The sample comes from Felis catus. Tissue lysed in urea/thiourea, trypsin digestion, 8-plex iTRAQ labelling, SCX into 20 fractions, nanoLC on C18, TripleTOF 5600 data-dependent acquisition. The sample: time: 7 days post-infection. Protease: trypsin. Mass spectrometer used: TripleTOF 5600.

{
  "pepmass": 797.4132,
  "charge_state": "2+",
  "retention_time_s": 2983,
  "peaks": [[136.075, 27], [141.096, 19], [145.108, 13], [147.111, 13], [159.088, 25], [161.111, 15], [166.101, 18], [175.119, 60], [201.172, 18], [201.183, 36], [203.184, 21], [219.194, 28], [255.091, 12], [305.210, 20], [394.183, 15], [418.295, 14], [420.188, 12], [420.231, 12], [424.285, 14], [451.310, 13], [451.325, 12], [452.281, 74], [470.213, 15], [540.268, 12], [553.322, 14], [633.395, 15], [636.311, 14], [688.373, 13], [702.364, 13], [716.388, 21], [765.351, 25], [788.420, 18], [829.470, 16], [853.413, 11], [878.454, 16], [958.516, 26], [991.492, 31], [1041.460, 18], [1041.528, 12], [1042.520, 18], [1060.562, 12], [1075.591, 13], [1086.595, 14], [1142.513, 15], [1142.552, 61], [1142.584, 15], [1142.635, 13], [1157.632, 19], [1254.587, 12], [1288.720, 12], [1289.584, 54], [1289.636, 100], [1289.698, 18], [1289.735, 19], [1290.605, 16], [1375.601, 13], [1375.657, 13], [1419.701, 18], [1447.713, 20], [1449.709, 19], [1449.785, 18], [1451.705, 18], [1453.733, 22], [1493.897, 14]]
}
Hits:
* (itraq8)-FTYLEQAFDR - 99%
Modified residues: an iTRAQ 8-plex tag on the N-terminus; Elemental formula: C67[13C]7H108N17[15N]O21; Precursor error: -1.5 ppm; Bonds covered: 8 of 9; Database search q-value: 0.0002; Protein: BTB domain-containing protein (KCTD8, A0ABI7XWV1)
Ion assignments: 136.075 [immonium Y] | 175.119 [y1] | 305.210 [cleaved tag] | 420.188 [y3-NH3] | 424.285 [a1] | 452.281 [b1] | 553.322 [b2] | 636.311 [y5] | 716.388 [b3] | 765.351 [y6] | 788.420 [precursor-H2O++] | 829.470 [b4] | 878.454 [y7] | 958.516 [b5] | 1086.595 [b6] | 1142.552 [y9] | 1157.632 [b7] | 1419.701 [b9]